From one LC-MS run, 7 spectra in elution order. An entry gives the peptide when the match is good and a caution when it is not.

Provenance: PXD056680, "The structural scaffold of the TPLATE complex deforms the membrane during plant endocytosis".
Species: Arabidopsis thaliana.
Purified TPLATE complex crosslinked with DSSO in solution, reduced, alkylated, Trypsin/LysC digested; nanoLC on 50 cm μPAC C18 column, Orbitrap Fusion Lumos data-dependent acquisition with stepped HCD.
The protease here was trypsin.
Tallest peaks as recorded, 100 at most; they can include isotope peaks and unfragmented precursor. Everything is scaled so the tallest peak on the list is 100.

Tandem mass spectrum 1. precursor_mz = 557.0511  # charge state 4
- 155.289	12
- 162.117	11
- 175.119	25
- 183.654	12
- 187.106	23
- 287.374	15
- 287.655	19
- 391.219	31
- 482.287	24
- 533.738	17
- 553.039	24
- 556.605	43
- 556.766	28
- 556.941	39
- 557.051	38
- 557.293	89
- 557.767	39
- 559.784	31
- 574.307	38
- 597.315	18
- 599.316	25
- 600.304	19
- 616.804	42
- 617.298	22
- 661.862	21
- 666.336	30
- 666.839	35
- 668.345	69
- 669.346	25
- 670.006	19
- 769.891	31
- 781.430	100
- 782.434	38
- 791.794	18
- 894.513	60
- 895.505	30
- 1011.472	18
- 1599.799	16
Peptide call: LSHVHISESQNVIIADH[Carbamidomethyl]IR
Confidence: 0.70
Also possible: something else 0.30
Explained peaks:
175.119: y1
287.655: b5²⁺
391.219: y6²⁺
482.287: y3
557.051: p⁴⁺
559.784: b10²⁺
574.307: b5
597.315: y4
616.804: b11²⁺
661.862: y11²⁺
666.336: b12²⁺
666.839: b12²⁺+i
668.345: y5
669.346: y5+i
769.891: y13²⁺
781.430: y6
782.434: y6+i
894.513: y7

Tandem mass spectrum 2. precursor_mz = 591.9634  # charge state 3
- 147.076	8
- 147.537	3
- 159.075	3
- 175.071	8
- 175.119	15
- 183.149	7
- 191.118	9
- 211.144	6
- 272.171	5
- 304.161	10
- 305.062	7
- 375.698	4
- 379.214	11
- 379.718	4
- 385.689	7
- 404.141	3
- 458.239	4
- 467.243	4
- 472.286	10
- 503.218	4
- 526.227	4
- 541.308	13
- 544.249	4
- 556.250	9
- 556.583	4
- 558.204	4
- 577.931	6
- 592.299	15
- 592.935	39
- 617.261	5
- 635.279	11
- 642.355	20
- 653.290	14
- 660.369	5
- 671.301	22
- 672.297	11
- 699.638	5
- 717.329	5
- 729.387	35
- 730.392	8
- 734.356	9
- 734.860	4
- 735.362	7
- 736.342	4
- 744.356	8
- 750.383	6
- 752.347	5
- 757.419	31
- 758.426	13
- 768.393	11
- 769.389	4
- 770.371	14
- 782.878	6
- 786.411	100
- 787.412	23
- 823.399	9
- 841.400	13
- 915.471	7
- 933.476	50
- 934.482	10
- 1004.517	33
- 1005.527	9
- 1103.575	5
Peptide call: SSGGDGPLVAFGSTD[Dehydrated]GVIR
Confidence: 0.80
Also possible: something else 0.20
Explained peaks:
147.076: a2
175.071: b2
175.119: y1
183.149: internal PL-CO
211.144: internal PL
404.141: b5
458.239: y9-H2O²⁺
467.243: y9²⁺
541.308: y5
642.355: y6
653.290: b8-H2O
671.301: b8
729.387: y7
730.392: y7+i
768.393: y8-H2O
770.371: b9
786.411: y8
787.412: y8+i
823.399: b10-H2O
841.400: b10
915.471: y9-H2O
933.476: y9
934.482: y9+i
1004.517: y10
1005.527: y10+i
1103.575: y11

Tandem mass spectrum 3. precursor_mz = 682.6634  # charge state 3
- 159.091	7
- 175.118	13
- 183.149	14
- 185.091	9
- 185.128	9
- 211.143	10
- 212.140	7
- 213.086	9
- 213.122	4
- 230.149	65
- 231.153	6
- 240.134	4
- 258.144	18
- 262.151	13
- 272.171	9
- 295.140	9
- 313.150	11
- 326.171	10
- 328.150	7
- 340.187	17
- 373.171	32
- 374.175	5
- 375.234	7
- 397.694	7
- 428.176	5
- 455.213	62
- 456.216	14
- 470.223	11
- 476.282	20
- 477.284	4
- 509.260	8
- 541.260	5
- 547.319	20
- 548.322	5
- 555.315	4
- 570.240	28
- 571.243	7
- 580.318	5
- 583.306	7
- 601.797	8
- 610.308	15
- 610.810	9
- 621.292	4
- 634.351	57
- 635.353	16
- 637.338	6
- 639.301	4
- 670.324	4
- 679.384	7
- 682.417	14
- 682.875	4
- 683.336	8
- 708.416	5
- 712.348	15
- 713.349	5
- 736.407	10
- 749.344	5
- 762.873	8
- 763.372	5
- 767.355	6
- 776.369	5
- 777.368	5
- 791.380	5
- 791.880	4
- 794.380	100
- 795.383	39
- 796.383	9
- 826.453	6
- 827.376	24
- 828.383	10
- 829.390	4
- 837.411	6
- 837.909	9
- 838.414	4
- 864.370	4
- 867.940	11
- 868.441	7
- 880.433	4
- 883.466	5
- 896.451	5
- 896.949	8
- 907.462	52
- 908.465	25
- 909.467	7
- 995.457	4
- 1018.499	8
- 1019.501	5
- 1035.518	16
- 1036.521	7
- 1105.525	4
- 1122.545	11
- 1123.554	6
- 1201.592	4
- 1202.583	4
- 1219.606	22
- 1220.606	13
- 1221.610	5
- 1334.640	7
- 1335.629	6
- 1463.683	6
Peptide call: [Carbamidomethyl]-SIDPLEDPSQLC[Carbamidomethyl]SATLSR
Confidence: 0.65
Also possible: something else 0.35
Explained peaks:
175.118: y1
183.149: internal PL-CO
185.091: internal PS
211.143: internal PL
213.086: internal DP
230.149: a2
231.153: a2+i
240.134: b2-H2O
258.144: b2
262.151: y2
295.140: internal PSQ-H2O
313.150: internal PSQ
326.171: internal IDP
340.187: internal PLE
373.171: b3
374.175: b3+i
375.234: y3
397.694: y7²⁺
428.176: internal DPSQ
455.213: internal DPLE
456.216: internal DPLE+i
470.223: b4
476.282: y4
477.284: y4+i
509.260: y9-H2O²⁺
547.319: y5
548.322: y5+i
555.315: a5
583.306: b5
601.797: y11-NH3²⁺
610.308: y11²⁺
610.810: y11²⁺+i
634.351: y6
635.353: y6+i
639.301: internal PLEDPS
712.348: b6
713.349: b6+i
776.369: y7-H2O
777.368: y7-H2O+i
794.380: y7
795.383: y7+i
796.383: y7+2i
827.376: b7
828.383: b7+i
829.390: b7+2i
837.411: y15²⁺
837.909: y15²⁺+i
838.414: y15²⁺+2i
907.462: y8
908.465: y8+i
909.467: y8+2i
1018.499: y9-NH3
1019.501: y9-NH3+i
1035.518: y9
1036.521: y9+i
1105.525: y10-NH3
1122.545: y10
1123.554: y10+i
1201.592: y11-H2O
1219.606: y11
1220.606: y11+i
1221.610: y11+2i
1334.640: y12
1463.683: y13

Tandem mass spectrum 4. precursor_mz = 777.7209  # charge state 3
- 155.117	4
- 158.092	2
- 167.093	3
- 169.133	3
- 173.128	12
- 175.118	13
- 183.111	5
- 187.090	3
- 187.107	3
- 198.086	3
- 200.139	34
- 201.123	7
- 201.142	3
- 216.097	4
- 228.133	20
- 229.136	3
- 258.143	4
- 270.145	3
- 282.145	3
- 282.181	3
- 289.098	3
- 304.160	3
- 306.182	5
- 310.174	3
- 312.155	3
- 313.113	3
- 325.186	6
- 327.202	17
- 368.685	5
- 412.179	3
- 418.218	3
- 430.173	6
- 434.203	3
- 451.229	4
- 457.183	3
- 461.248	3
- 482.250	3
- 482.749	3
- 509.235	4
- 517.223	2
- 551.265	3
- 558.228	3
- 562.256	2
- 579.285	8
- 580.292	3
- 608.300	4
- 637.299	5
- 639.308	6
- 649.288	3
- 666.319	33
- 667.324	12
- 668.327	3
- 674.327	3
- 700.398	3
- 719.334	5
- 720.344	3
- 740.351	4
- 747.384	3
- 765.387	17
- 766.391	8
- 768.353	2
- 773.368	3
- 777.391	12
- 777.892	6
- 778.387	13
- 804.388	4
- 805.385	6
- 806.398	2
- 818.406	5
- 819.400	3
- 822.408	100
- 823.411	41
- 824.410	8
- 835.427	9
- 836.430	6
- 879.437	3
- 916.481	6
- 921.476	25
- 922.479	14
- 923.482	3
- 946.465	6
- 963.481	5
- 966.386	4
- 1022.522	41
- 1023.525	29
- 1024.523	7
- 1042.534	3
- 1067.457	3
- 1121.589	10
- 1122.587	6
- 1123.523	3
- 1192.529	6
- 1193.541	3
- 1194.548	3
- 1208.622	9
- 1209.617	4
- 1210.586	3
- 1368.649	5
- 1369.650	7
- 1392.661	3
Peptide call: NLVSQD[Dehydrated]PVQC[Carbamidomethyl]SVTVGVSQFER
Confidence: 0.65
Also possible: NLVS[Dehydrated]QDPVQC[Carbamidomethyl]SVTVGVSQFER 0.25
Explained peaks (best match):
158.092: y1-NH3
173.128: internal VT-CO
175.118: y1
183.111: internal VT-H2O
187.107: internal VS
198.086: internal SQ-H2O
200.139: a2
201.123: internal VT
201.142: a2+i
216.097: internal SQ
228.133: b2
229.136: b2+i
258.143: internal TVG
289.098: internal QC[Carbamidomethyl]
304.160: y2
310.174: b3-NH3
313.113: internal SQD[Dehydrated]
325.186: internal PVQ
327.202: b3
412.179: internal VSQD[Dehydrated]
434.203: y3-NH3
451.229: y3
562.256: y4-NH3
579.285: y4
580.292: y4+i
639.308: b6
649.288: y5-NH3
666.319: y5
667.324: y5+i
668.327: y5+2i
719.334: b7-NH3
740.351: y13-NH3²⁺
765.387: y6
766.391: y6+i
805.385: y7-NH3
818.406: b8-NH3
822.408: y7
823.411: y7+i
824.410: y7+2i
835.427: b8
836.430: b8+i
921.476: y8
922.479: y8+i
923.482: y8+2i
946.465: b9-NH3
963.481: b9
1022.522: y9
1023.525: y9+i
1024.523: y9+2i
1121.589: y10
1122.587: y10+i
1123.523: b10
1192.529: b11-H2O
1193.541: b11-H2O+i
1194.548: b11-H2O+2i
1208.622: y11
1209.617: y11+i
1368.649: y12
1369.650: y12+i
1392.661: b13-H2O

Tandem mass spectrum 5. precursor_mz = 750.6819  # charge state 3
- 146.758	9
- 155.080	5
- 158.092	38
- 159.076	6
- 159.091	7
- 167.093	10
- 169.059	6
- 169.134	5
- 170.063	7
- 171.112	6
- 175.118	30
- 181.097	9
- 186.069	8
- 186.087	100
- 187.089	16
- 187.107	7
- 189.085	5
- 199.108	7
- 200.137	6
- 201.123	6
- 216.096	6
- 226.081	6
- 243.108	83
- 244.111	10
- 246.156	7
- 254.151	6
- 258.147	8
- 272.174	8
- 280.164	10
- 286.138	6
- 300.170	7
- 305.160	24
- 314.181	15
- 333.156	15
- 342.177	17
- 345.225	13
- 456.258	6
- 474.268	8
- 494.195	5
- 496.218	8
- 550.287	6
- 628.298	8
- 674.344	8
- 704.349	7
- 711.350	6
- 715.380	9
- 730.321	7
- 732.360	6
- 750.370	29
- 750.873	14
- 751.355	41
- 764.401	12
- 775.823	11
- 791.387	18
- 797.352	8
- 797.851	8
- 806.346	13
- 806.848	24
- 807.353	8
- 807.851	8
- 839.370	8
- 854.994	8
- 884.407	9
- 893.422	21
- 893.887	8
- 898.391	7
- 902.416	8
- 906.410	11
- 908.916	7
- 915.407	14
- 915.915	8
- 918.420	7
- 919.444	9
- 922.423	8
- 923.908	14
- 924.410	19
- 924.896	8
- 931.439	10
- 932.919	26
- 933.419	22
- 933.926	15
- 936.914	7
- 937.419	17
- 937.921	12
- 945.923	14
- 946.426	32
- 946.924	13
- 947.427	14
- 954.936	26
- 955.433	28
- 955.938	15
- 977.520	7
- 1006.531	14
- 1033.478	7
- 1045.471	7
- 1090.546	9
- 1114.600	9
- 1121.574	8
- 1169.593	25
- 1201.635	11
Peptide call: NAGVPTVPGSDGLLQSTEEAVR plus an iron(III) ion in place of three protons (+52.911 Da), site not determined
Confidence: 0.90
Also possible: none
Explained peaks:
155.080: internal PG
158.092: a2
169.059: b2-NH3
171.112: internal GL
175.118: y1
181.097: internal PT-H2O
186.087: b2
187.089: b2+i
189.085: internal ST
199.108: internal PT
201.123: internal TV
216.096: internal QS
226.081: b3-NH3
243.108: b3
244.111: b3+i
254.151: internal GVP
314.181: a4
342.177: b4
345.225: y3
456.258: y4-H2O
474.268: y4
704.349: y6
791.387: y7
806.346: y15²⁺
806.848: y15²⁺+i
807.353: y15²⁺+2i
807.851: y15²⁺+3i
902.416: y8-NH3
906.410: y17²⁺
919.444: y8
945.923: y18-H2O²⁺
946.426: y18-NH3²⁺
946.924: y18-NH3²⁺+i
947.427: y18-NH3²⁺+2i
954.936: y18²⁺
955.433: y18²⁺+i
955.938: y18²⁺+2i

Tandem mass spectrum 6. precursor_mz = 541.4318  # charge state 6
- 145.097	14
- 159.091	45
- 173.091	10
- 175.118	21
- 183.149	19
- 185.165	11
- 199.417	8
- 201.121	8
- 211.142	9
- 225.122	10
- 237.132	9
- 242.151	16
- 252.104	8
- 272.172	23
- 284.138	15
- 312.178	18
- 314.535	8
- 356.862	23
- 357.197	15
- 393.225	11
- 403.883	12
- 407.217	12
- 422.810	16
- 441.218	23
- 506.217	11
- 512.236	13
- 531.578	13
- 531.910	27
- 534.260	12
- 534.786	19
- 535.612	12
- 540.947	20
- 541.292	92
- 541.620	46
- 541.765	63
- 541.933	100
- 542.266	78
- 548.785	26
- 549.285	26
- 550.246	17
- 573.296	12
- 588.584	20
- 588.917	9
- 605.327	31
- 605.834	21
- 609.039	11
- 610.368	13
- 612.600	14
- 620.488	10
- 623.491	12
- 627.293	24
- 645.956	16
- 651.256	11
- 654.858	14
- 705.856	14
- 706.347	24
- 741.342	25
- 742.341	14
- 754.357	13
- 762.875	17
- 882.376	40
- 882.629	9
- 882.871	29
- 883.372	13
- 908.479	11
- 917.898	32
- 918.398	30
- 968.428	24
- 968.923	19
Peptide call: IQVHPTHPWLVTAD[Dehydrated]DSDHVSVWNWEHR
Confidence: 0.10
Also possible: IQVHPTHPWLVTADD[Dehydrated]SDHVSVWNWEHR 0.10; IQVHPTHPWLVTADDSD[Dehydrated]HVSVWNWEHR 0.10; something else 0.70
Explained peaks (best match):
145.097: internal TA-CO
159.091: immonium W
173.091: internal TA
175.118: y1
201.121: internal VT
225.122: b2-NH3
237.132: internal VH
242.151: b2
284.138: internal PW
312.178: y2
403.883: b10³⁺
407.217: b7²⁺
441.218: y3
548.785: b9²⁺
549.285: b9²⁺+i
588.584: y14³⁺
588.917: y14³⁺+i
605.327: b10²⁺
627.293: y4
645.956: y16³⁺
654.858: b11²⁺
741.342: y5
742.341: y5+i
882.376: y14²⁺
882.871: y14²⁺+i
883.372: y14²⁺+2i
917.898: y15²⁺
918.398: y15²⁺+i
968.428: y16²⁺
968.923: y16²⁺+i

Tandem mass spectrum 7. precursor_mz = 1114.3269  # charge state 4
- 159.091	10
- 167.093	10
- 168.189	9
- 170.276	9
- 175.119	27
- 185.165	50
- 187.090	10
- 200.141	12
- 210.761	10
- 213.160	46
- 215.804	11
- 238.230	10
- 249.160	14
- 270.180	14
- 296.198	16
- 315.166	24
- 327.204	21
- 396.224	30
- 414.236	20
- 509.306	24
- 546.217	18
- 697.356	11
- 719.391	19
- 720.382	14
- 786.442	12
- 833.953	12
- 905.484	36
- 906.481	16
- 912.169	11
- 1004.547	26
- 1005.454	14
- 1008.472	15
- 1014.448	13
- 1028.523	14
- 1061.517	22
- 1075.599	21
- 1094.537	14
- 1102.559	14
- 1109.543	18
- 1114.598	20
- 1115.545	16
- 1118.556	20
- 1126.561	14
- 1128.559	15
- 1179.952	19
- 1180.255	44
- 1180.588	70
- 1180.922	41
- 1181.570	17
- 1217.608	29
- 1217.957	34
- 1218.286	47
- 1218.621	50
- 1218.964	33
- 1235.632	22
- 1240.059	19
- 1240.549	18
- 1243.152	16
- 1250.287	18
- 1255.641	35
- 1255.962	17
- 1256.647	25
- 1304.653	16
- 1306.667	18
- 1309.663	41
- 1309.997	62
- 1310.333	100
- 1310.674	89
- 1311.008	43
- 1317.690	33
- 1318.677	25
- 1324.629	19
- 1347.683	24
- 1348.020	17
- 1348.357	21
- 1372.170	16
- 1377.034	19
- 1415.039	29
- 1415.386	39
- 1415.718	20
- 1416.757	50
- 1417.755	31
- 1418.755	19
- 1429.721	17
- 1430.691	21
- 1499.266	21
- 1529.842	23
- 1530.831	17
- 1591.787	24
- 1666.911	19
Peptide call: LVNSIYILGVTVADHDN[Deamidated]SINVFEC[Carbamidomethyl]IHIVNQAVSVIVTAC[Carbamidomethyl]R
Confidence: 0.25
Also possible: LVNSIYILGVTVADHDNSIN[Deamidated]VFEC[Carbamidomethyl]IHIVNQAVSVIVTAC[Carbamidomethyl]R 0.25; LVNSIYILGVTVADHDNSINVFEC[Carbamidomethyl]IHIVNQAVSVIVTAC[Carbamidomethyl]R isolated at M+1 0.25; something else 0.25
Explained peaks (best match):
175.119: y1
185.165: a2
213.160: b2
270.180: internal LGV
315.166: internal NSI
327.204: b3
396.224: b4-H2O
414.236: b4
509.306: b5-H2O
719.391: y6
786.442: b7-NH3
833.953: y15²⁺
905.484: y8
906.481: y8+i
1004.547: y9
1061.517: y28³⁺
1075.599: y10
1094.537: y29³⁺
1180.255: y32³⁺
1180.588: y32³⁺+i
1180.922: y32³⁺+2i
1217.957: y33³⁺
1218.286: y33³⁺+i
1218.621: y33³⁺+2i
1218.964: y33³⁺+3i
1255.641: y34³⁺
1306.667: y23-NH3²⁺
1317.690: y12
1347.683: y36³⁺
1348.020: y36³⁺+i
1348.357: y36³⁺+2i
1416.757: y13
1417.755: y13+i
1418.755: y13+2i
1529.842: y14
1591.787: y28²⁺
1666.911: y15